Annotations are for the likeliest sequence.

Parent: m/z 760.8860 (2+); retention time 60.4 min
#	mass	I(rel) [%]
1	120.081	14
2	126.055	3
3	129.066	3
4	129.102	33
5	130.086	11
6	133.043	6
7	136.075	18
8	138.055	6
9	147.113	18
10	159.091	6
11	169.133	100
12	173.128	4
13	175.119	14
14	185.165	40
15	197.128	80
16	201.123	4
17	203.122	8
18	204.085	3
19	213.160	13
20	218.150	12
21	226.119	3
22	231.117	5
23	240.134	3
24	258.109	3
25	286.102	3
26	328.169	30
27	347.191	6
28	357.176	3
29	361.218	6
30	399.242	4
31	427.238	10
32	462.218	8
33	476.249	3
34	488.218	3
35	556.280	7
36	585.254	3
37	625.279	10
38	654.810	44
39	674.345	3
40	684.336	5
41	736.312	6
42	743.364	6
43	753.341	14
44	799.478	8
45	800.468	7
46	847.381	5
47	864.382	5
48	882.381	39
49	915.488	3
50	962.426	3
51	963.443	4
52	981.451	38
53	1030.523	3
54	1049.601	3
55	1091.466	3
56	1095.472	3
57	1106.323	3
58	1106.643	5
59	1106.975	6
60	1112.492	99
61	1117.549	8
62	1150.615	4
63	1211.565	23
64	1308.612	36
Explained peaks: y1 +K at 147.11; y2 +A at 218.15; y3 +E at 347.19; y4 +D at 462.22; y5 +Y at 625.28; y6 +Q at 753.34; y7 +E at 882.38; y8 +V at 981.45; y9 +M at 1112.49; y10 +V at 1211.57; y11 +P at 1308.61; y11++ at 654.81; b2 +LV at 213.16; y1-H2O at 129.10; y1-NH3 at 130.09; y2-NH3 at 201.12; y6-NH3 at 736.31; y8-H2O at 963.44; y9-NH3 at 1095.47; a2 at 185.17; int VP-CO at 169.13; int VP at 197.13; int VM-CO at 203.12; int VM at 231.12; int EQ at 258.11; int PVM at 328.17; int VEQ at 357.18; int VPVM at 427.24; int MVEQ at 488.22; int PVMVE at 556.28; int PVMVEQ at 684.34; immonium Y at 136.08
Best hit: LVPVMVEQYDEAK (very strong, 99%)
Molecular formula: C68H109N15O22S; Precursor mass error: -1.2 ppm; Cleavages seen: 11 of 12; Measured neutral mass: 1519.757 Da

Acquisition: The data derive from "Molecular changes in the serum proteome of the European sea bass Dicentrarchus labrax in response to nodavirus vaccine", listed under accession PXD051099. The origin of the sample is Dicentrarchus labrax. Recorded for this sample: material: blood serum. Digestion was done with trypsin. MS instrument: Orbitrap Exploris 480.